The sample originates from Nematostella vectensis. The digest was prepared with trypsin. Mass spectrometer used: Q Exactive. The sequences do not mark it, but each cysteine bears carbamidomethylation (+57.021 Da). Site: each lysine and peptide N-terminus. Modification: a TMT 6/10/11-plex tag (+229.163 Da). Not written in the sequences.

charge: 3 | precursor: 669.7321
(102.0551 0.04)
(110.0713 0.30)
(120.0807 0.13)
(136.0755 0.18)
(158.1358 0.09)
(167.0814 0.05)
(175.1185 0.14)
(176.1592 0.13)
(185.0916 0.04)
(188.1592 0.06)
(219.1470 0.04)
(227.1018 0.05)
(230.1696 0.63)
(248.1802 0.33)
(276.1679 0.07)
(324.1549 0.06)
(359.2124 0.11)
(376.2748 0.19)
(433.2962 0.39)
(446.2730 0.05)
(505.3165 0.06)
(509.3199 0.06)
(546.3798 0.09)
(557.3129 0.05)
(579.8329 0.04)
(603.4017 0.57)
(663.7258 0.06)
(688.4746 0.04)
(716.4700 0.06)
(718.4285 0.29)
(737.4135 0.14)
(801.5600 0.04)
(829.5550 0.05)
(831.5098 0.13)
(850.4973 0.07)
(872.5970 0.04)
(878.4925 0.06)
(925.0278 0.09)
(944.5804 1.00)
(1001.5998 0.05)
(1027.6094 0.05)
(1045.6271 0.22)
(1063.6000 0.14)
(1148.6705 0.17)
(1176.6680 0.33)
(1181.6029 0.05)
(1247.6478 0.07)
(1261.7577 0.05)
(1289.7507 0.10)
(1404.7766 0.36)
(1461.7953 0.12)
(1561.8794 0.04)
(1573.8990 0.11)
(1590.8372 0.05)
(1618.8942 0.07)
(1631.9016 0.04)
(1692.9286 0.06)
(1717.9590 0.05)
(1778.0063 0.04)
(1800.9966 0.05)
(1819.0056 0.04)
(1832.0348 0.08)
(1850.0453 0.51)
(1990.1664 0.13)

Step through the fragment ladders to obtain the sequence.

The uncharged mass of the precursor at m/z 669.7321 (3+) is 2006.174 Da.

Reading from the C-terminal end, the y series starts at water plus a proton (19.018):
y1 376.2748: +357.2570 = K(+229.16)
y2 433.2962: +57.0214 = G
y3 546.3798: +113.0836 = L/I
y4 603.4017: +57.0219 = G
y5 718.4285: +115.0268 = D
y6 831.5098: +113.0813 = L/I
y8 1063.6000: +232.0902 = a gap consistent with M + T
Last y ion to whole peptide (MH+): 943.58 = unidentified residues

b ladder (N-terminus first), start = proton (1.007):
b1 359.2124: +358.2051 = E with the terminal +229.16
b2 716.4700: +357.2576 = K(+229.16)
b3 829.5550: +113.0850 = L/I
b4 944.5804: +115.0254 = D
b5 1045.6271: +101.0467 = T
b6 1176.6680: +131.0409 = M
b7 1289.7507: +113.0827 = L/I
b8 1404.7766: +115.0259 = D
b9 1461.7953: +57.0187 = G
b11 1631.9016: +170.1063 = a gap consistent with A + V, or G + L/I
Step from the last b ion to MH+ less water: 357.27 = K(+229.16)

Answer: the peptide is EKLDTMLDGLGK, with calculated mass 2006.169 Da. Caveat: nothing in these steps tells L from I.

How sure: confident
Ions assigned: Imm-E 102.0551, intact tag 230.1696, b1 359.2124, y1 376.2748, y2 433.2962, y3 546.3798, b6-H2O++ 579.8329, y4 603.4017, prec-H2O+++ 663.7258, a2 688.4746, b2 716.4700, y5 718.4285, a3 801.5600, b3 829.5550, y6 831.5098, b4 944.5804, b5-H2O 1027.6094, b5 1045.6271, y8 1063.6000, a6 1148.6705, b6 1176.6680, a7 1261.7577, b7 1289.7507, b8 1404.7766, b9 1461.7953, b11 1631.9016